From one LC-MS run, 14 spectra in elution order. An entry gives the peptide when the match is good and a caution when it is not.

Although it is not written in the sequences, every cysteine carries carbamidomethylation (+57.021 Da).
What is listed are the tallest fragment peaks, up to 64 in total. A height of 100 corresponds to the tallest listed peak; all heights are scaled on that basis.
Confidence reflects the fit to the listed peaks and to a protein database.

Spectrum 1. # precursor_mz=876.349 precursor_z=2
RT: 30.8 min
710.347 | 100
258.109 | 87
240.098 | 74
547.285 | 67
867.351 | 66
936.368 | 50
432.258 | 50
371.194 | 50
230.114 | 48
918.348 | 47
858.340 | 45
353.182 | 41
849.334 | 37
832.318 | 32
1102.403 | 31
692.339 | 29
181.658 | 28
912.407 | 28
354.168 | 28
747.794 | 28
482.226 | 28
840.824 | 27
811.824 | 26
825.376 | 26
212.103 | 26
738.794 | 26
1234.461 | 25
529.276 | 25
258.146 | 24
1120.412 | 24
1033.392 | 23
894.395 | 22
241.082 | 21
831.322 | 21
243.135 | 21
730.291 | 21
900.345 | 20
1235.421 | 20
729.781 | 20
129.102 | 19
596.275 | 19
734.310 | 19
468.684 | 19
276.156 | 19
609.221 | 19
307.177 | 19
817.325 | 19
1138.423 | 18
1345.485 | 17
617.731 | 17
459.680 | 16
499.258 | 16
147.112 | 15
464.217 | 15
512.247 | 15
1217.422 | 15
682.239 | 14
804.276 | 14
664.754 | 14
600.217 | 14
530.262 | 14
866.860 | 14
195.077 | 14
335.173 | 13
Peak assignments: y1 = 147.112, y2 = 276.156, y3 = 432.258, y4 = 547.285, y5 = 710.347, y6 = 849.334, y7 = 936.368, y7²⁺ = 468.684, y9 = 1138.423, y12²⁺ = 747.794, b2 = 258.109, b3 = 371.194, y1-H2O = 129.102, y2-H2O = 258.146, y4-H2O = 529.276, y4-NH3 = 530.262, y5-H2O = 692.339, y6-H2O = 831.322, y7-H2O = 918.348, y7-H2O²⁺ = 459.680, y9-H2O = 1120.412, y10-H2O = 1234.461, y10-H2O²⁺ = 617.731, y12-H2O²⁺ = 738.794, b2-H2O = 240.098, b2-NH3 = 241.082, b3-H2O = 353.182, b3-NH3 = 354.168, b4-H2O = 482.226, a2 = 230.114, prec-H2O²⁺ = 867.351, EI internal = 243.135
Ranking:
1. QEIENSDSDYDREK and an aluminium ion in place of three protons (+23.958 Da), position not fixed by the fragments (90%)
From protein: Chaperonin GroEL 2 (groEL2, P9WPE7) | Organism: Mycobacterium tuberculosis

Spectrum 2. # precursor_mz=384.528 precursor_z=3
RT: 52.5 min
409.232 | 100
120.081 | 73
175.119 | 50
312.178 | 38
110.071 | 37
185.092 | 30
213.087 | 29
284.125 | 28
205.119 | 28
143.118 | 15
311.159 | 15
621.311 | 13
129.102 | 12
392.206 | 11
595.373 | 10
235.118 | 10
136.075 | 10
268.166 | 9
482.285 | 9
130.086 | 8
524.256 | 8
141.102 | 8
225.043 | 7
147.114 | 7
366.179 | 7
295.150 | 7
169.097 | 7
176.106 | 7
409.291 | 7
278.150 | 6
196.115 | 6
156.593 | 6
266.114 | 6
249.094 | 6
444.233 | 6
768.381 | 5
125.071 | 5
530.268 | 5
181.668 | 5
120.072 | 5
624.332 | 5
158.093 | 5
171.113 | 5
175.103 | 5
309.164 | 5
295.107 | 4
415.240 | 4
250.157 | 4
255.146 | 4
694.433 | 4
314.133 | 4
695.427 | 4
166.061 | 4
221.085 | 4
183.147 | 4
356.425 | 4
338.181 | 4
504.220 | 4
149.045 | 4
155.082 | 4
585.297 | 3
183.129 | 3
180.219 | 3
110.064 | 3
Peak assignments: y1 = 175.119, y2 = 312.178, y2²⁺ = 156.593, y3 = 409.232, y3²⁺ = 205.119, y4 = 524.256, y5 = 621.311, y5²⁺ = 311.159, y6 = 768.381, b2 = 213.087, b3 = 284.125, b5 = 530.268, y1-NH3 = 158.093, y2-NH3 = 295.150, y3-NH3 = 392.206, b3-H2O = 266.114, a2 = 185.092, PA-CO internal = 141.102, AV-CO internal = 143.118, PA internal = 169.097, AV internal = 171.113, PH internal = 235.118, PAV internal = 268.166, H immonium = 110.071, F immonium = 120.081
Ranking:
1. DPAVFPDPHR with an M+1 precursor (99%)
PTMs: none | Intensity explained: 72% | Bond coverage: 8 of 9 | From protein: Putative cytochrome P450 140 (cyp140, P9WPL9) | Organism: Mycobacterium tuberculosis | Residues whose order the peaks leave open: D1-P2

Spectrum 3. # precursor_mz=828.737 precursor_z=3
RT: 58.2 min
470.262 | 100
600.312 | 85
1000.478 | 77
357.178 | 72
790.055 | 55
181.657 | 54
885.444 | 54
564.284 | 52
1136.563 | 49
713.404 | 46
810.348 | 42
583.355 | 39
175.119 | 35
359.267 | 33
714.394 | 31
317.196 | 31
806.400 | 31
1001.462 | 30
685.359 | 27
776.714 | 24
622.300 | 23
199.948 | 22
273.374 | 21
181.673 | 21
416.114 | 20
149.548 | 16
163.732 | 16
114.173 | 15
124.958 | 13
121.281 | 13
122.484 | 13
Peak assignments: y1 = 175.119, y3 = 317.196, y6 = 600.312, y7 = 713.404, y9 = 885.444, y10 = 1000.478, b8 = 806.400, b11²⁺ = 564.284, DLQ internal = 357.178
Ranking:
1. DPGPVSRPHPSDLQN[Deamidated]GDLPADAAR with an M+1 precursor (90%)
PTMs: deamidation on N15 | Intensity explained: 42% | Bond coverage: 8 of 23 | From protein: Probable peptidoglycan biosynthesis protein MviN (mviN, P9WJK3) | Organism: Mycobacterium tuberculosis | Residues whose order the peaks leave open: D1-P8, H9-S11, D12-Q14, G16-D17, P19-D21

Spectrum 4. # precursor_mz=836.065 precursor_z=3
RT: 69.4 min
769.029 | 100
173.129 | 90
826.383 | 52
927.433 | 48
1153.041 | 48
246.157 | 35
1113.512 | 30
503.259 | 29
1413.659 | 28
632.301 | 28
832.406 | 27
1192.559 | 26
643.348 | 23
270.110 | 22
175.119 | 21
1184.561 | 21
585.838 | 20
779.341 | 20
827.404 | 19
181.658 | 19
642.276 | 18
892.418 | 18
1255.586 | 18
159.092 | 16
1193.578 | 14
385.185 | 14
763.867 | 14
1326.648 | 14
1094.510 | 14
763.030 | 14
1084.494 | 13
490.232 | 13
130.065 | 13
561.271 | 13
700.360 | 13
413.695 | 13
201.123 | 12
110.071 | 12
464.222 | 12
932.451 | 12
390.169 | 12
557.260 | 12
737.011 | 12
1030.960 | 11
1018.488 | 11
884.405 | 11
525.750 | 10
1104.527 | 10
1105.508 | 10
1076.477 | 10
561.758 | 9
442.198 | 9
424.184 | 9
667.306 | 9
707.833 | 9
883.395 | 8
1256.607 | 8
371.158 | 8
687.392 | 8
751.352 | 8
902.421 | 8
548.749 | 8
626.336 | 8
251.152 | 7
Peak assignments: y1 = 175.119, y2 = 246.157, y5 = 503.259, y6 = 632.301, y7²⁺ = 385.185, y8 = 826.383, y8²⁺ = 413.695, y9 = 927.433, y9²⁺ = 464.222, y10 = 1113.512, y10²⁺ = 557.260, y11 = 1184.561, y12 = 1255.586, y14 = 1413.659, y15²⁺ = 763.867, y16²⁺ = 832.406, y18²⁺ = 932.451, y20²⁺ = 1018.488, y22²⁺ = 1104.527, y23²⁺ = 1153.041, y23³⁺ = 769.029, b2 = 201.123, b10²⁺ = 490.232, y7-H2O = 751.352, y10-NH3²⁺ = 548.749, y24-H2O²⁺ = 1193.578, a2 = 173.129, HL internal = 251.152, PGD internal = 270.110, PGDT internal = 371.158, PGDTA internal = 442.198, H immonium = 110.071, W immonium = 159.092
Ranking:
1. TVPGDTAAEHLSAAAWTGHEGAEAR with an M+1 precursor (99%)
PTMs: none | Intensity explained: 66% | Bond coverage: 17 of 24 | From protein: Possible lipid carrier protein or keto acyl-CoA thiolase (Rv0914c, I6XWJ8) | Organism: Mycobacterium tuberculosis | Residues whose order the peaks leave open: T1-V2, G4-D5, T6-A7, A8-E9, S12-A13, G21-E23

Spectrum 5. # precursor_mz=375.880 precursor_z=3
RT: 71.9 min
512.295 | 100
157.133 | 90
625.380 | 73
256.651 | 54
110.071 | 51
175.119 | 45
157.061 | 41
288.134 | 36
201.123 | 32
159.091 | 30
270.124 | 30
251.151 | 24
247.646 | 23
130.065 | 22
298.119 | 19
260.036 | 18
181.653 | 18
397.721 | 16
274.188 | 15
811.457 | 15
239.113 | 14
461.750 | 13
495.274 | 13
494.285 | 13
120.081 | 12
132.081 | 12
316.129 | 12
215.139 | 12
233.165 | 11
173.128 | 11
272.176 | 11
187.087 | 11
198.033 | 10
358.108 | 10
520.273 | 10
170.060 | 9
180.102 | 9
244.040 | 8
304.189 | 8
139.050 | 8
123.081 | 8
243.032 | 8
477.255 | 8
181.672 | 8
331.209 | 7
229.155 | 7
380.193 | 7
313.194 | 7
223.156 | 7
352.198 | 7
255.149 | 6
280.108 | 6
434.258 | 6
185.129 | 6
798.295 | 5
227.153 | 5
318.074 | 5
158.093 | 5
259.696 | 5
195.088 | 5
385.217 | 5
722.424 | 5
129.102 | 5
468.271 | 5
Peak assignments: y1 = 175.119, y2 = 274.188, y4 = 512.295, y4²⁺ = 256.651, y5 = 625.380, y5²⁺ = 313.194, y6 = 811.457, b2 = 185.129, y1-NH3 = 158.093, y4-H2O = 494.285, y4-NH3 = 495.274, y4-H2O²⁺ = 247.646, y5-H2O²⁺ = 304.189, y6-NH3²⁺ = 397.721, y7-H2O²⁺ = 461.750, a2 = 157.133, TV-CO internal = 173.128, TV internal = 201.123, LH-CO internal = 223.156, HT internal = 239.113, LH internal = 251.151, EW-CO internal = 288.134, EW-H2O internal = 298.119, EW internal = 316.129, LHT internal = 352.198, H immonium = 110.071, W immonium = 159.091
Ranking:
1. AIEWLHTVR with an M+1 precursor (99%)
PTMs: none | Intensity explained: 66% | Bond coverage: 6 of 8 | From protein: Probable arylsulfatase AtsB (Aryl-sulfate sulphohydrolase) (Sulfatase) (atsB, O65931) | Organism: Mycobacterium tuberculosis | Residues whose order the peaks leave open: A1-I2, H6-T7

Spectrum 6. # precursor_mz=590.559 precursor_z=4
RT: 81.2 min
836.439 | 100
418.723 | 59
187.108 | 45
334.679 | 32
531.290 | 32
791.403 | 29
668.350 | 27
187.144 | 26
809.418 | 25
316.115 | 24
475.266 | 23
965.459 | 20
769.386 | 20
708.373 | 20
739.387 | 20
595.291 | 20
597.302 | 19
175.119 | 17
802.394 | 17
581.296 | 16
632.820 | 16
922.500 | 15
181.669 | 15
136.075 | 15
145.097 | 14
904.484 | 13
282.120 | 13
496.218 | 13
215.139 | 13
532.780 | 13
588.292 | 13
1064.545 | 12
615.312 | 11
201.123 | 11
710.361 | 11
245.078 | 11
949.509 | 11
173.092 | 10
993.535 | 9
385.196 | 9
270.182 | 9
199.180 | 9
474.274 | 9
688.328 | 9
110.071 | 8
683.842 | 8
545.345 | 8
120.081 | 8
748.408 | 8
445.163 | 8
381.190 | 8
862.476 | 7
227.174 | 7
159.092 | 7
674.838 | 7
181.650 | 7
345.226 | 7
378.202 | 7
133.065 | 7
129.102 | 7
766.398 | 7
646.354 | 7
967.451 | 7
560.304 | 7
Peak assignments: y1 = 175.119, y3 = 345.226, y5 = 531.290, y6 = 668.350, y6²⁺ = 334.679, y7 = 739.387, y8 = 836.439, y8²⁺ = 418.723, y9²⁺ = 475.266, y10 = 1064.545, y10²⁺ = 532.780, y11²⁺ = 597.302, y12²⁺ = 632.820, b5 = 496.218, b6 = 595.291, b7 = 708.373, b8 = 809.418, b9 = 922.500, b10 = 993.535, y11-H2O²⁺ = 588.292, y13-NH3²⁺ = 674.838, y15-H2O²⁺ = 766.398, b8-H2O = 791.403, b9-H2O = 904.484, a2 = 187.108, AT-CO internal = 145.097, AT internal = 173.092, IT-CO internal = 187.144, IT internal = 215.139, ED internal = 245.078, SGH internal = 282.120, AED internal = 316.115, VSGH internal = 381.190, H immonium = 110.071
Ranking:
1. DVSGHVITLATAEDLPAHGEAVR with an M+1 precursor (99%)
PTMs: none | Intensity explained: 71% | Bond coverage: 16 of 22 | From protein: Histidinol dehydrogenase (hisD, P9WNW9) | Organism: Mycobacterium tuberculosis | Residues whose order the peaks leave open: D1-H5, G19-E20, A21-V22

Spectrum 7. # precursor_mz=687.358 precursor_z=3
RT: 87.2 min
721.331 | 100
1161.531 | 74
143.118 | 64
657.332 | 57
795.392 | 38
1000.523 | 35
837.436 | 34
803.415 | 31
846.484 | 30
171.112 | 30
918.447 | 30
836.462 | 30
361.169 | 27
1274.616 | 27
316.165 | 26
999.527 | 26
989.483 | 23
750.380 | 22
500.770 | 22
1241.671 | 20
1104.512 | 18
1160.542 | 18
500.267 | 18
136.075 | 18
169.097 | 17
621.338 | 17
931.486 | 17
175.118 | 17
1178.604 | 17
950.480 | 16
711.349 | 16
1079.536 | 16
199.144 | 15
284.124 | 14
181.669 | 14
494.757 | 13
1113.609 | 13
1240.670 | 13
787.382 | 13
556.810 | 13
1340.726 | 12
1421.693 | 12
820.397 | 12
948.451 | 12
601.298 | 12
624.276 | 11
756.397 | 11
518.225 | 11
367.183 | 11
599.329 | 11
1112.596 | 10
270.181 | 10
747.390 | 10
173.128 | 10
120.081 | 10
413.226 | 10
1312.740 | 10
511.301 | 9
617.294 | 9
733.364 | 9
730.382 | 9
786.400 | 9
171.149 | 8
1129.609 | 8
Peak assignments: y1 = 175.118, y6 = 624.276, y7 = 721.331, y7²⁺ = 361.169, y8 = 820.397, y9 = 948.451, b5 = 511.301, b8 = 836.462, b9 = 999.527, b9²⁺ = 500.267, b10 = 1112.596, b10²⁺ = 556.810, b11 = 1240.670, y7-CH4SO = 657.332, y8-CH4SO = 756.397, PVEYLQ internal = 730.382, Y immonium = 136.075, b9²⁺ 13C = 500.770, b11 13C = 1241.671
Ranking:
1. SRPGLPVEYLQVPSASM[Oxidation]GR (90%)
PTMs: oxidation on M17 | Intensity explained: 33% | Bond coverage: 8 of 18 | From protein: Diacylglycerol acyltransferase/mycolyltransferase Ag85C (fbpC, P9WQN9) | Organism: Mycobacterium tuberculosis | Residues whose order the peaks leave open: S1-L5, P6-E8, S14-G18

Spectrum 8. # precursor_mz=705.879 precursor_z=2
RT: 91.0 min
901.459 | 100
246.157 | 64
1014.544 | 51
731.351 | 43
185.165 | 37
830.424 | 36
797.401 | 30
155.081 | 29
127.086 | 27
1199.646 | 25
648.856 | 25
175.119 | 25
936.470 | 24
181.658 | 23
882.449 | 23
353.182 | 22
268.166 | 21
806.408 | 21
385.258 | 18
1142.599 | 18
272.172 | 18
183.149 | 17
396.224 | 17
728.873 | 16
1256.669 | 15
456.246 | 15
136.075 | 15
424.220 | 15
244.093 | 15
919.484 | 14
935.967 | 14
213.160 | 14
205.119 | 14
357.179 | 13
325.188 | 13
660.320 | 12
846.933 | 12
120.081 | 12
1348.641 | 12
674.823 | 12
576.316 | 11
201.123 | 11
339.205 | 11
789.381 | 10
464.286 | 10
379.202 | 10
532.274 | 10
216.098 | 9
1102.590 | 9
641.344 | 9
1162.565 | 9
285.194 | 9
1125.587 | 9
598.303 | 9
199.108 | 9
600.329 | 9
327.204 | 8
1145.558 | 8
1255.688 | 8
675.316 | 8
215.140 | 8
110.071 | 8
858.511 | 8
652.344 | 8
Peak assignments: y1 = 175.119, y2 = 272.172, y3 = 385.258, y5 = 660.320, y6 = 731.351, y7 = 830.424, y8 = 901.459, y9 = 1014.544, y10 = 1142.599, y11 = 1255.688, b2 = 155.081, b3 = 268.166, b4 = 396.224, y6-H2O²⁺ = 357.179, y10-NH3 = 1125.587, b4-NH3 = 379.202, a2 = 127.086, PLQ internal = 339.205
Ranking:
1. GPLQIAVACDLPR with an M+1 precursor (90%)
PTMs: only the fixed ones | Intensity explained: 40% | Bond coverage: 10 of 12 | From protein: Conserved protein (Rv1084, O53432) | Organism: Mycobacterium tuberculosis | Residues whose order the peaks leave open: G1-P2, C9-D10

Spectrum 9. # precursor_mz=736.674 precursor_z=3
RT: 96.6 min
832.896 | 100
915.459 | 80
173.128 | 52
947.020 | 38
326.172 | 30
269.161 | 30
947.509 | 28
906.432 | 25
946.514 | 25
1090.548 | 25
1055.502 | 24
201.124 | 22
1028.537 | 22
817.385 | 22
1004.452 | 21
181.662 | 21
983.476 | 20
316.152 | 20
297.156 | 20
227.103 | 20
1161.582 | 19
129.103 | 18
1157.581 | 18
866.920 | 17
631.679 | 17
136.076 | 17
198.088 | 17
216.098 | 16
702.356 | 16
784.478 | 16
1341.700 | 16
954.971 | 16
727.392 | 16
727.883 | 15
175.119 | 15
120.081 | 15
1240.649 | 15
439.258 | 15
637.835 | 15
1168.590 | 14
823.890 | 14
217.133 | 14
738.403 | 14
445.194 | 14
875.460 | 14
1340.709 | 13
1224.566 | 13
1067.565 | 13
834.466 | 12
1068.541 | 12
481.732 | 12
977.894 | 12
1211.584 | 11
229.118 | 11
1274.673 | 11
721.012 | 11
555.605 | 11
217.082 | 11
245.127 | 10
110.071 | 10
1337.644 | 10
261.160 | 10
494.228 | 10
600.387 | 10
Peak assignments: y1 = 175.119, y5 = 738.403, y6 = 875.460, y9 = 1090.548, y10 = 1161.582, y11 = 1274.673, y11²⁺ = 637.835, y12²⁺ = 702.356, y14²⁺ = 817.385, y15²⁺ = 866.920, y17²⁺ = 1004.452, b2 = 201.124, b3 = 316.152, a2 = 173.128, AGS-H2O internal = 198.088, AGS internal = 216.098, H immonium = 110.071, F immonium = 120.081
Ranking:
1. SLDCVDDELAGSAHFVW[Dioxidation]VR (85%)
PTMs: dioxidation on W17 | Intensity explained: 27% | Bond coverage: 11 of 18 | From protein: Probable fatty acid synthase Fas (Fatty acid synthetase) (fas, P95029) | Organism: Mycobacterium tuberculosis | Residues whose order the peaks leave open: S1-L2, G11-A13, F15-V18

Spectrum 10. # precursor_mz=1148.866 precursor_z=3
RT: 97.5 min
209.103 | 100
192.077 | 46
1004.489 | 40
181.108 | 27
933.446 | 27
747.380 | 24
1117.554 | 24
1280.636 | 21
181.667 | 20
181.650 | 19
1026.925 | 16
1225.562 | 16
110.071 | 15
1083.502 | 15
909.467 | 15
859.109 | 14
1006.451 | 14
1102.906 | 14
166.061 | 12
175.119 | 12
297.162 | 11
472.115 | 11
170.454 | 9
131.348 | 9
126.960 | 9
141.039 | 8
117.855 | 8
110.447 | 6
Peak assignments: y1 = 175.119, y7 = 747.380, y9 = 933.446, y10 = 1004.489, y12 = 1280.636, b2 = 209.103, b10 = 1117.554, a2 = 181.108, H immonium = 110.071
Ranking:
1. AHPDAELFVHPECGCATSALYLAGEGAFPAER with an M+1 precursor (60%)

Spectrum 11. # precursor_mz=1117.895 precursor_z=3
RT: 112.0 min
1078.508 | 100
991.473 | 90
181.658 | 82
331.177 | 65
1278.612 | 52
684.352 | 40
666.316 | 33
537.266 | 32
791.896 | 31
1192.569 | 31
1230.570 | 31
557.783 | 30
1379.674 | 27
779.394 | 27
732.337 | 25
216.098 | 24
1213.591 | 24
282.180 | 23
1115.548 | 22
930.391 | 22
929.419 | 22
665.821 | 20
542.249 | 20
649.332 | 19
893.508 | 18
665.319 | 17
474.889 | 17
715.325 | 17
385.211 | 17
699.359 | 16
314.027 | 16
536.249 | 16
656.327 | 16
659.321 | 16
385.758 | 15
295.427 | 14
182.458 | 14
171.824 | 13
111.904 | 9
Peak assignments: y4 = 537.266, y5 = 666.316, y6 = 779.394, y8 = 991.473, y9 = 1078.508, y11 = 1278.612, y12 = 1379.674, b2 = 216.098, b13 = 1230.570, y2-H2O = 331.177, y13-NH3²⁺ = 732.337, b10-H2O = 929.419, b10-NH3 = 930.391, SISP internal = 385.211, PDIES internal = 542.249
Ranking:
1. SQPSTANGGFPSVVVTAVTATTSISPDIESTW[Oxidation]K (40%)

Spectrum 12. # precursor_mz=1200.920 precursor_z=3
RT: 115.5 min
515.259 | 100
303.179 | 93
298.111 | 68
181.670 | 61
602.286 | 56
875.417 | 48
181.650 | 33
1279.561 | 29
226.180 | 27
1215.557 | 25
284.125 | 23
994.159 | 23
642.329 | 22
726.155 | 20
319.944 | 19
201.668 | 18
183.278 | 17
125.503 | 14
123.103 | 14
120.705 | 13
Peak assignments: y2 = 303.179, y4 = 515.259, y5 = 602.286, y7 = 875.417, y11 = 1279.561, b6 = 642.329, y11-CH4SO = 1215.557, PDA internal = 284.125
Ranking:
1. GWIDAVASGLGSSPATIIVEPDALAM[Oxidation]ADCLSPDQR with an M+1 precursor (60%)

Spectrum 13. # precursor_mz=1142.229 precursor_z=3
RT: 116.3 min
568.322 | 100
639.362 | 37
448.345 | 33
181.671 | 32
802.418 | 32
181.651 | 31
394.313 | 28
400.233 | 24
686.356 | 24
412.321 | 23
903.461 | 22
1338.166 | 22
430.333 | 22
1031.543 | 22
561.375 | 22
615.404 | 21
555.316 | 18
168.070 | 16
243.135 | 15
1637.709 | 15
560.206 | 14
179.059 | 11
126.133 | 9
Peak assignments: y3 = 400.233, y5 = 568.322, y6 = 639.362, y7 = 802.418, y8 = 903.461, y10 = 1031.543, b2 = 243.135, b5 = 555.316, b6 = 686.356
Ranking:
1. ELLAQMPPFLTGGSMIETVTM[Oxidation]EGATYAPAPQR with an M+1 precursor (65%)
2. ELLAQMPPFLTGGSM[Oxidation]IETVTMEGATYAPAPQR with an M+1 precursor (25%)
Localization is not certain.
From protein: Probable cysteine desulfurase (csd, P9WQ69) | Organism: Mycobacterium tuberculosis

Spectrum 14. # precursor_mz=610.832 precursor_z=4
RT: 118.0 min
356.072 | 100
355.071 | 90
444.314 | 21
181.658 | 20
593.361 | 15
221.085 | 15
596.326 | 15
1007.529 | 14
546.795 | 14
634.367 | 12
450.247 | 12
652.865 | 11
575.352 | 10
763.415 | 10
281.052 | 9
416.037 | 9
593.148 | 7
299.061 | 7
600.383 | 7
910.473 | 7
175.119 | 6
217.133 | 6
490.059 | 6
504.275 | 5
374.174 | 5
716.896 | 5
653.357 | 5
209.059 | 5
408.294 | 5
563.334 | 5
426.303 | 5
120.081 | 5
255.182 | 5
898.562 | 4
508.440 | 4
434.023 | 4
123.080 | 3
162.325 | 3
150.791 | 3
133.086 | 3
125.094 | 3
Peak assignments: y1 = 175.119, y4 = 450.247, y5 = 563.334, y6 = 634.367, y7 = 763.415, y8 = 910.473, y9 = 1007.529, y9²⁺ = 504.275, b11²⁺ = 596.326, b12²⁺ = 652.865, b13²⁺ = 716.896, PFE internal = 374.174, F immonium = 120.081
Ranking:
1. DTSHKPELLVALQPFEALAGFR with an M+1 precursor (90%)
PTMs: none | Intensity explained: 23% | Bond coverage: 9 of 21 | From protein: mannose-6-phosphate isomerase (manA, O05898) | Organism: Mycobacterium tuberculosis | Residues whose order the peaks leave open: D1-A11, A19-F21

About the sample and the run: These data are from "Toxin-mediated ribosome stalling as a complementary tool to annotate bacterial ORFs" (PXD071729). Species: Mycobacterium tuberculosis H37Rv. Digestion protease: trypsin. Mass spectrometer: Orbitrap Eclipse.